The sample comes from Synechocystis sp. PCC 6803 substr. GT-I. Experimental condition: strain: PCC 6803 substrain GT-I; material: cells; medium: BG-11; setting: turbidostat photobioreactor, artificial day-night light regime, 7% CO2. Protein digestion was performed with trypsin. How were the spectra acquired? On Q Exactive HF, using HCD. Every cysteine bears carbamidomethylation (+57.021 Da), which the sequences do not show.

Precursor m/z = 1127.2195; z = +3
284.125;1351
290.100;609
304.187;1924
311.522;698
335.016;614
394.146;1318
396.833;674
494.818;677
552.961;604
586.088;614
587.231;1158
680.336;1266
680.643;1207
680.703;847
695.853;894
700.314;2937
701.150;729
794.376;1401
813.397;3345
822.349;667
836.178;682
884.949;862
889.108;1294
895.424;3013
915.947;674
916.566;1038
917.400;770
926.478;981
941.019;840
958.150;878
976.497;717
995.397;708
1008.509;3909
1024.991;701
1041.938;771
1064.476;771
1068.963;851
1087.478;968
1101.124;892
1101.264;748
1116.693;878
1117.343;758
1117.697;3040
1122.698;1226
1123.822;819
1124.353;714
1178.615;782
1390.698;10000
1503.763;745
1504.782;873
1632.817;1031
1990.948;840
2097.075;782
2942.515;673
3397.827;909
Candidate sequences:
1) N(+0.98)GEEGVLILSEFAGCAVELPDAVLTNPYASSR 80%
Assigned peaks: [(680.336, "y6"), (794.376, "y7"), (895.424, "y8"), (1008.509, "y9"), (1178.615, "y11"), (1390.698, "y13"), (695.853, "y13 2+"), (1503.763, "y14"), (1632.817, "y15"), (587.231, "b6"), (700.314, "b7"), (813.397, "b8"), (926.478, "b9"), (284.125, "int. PDA")]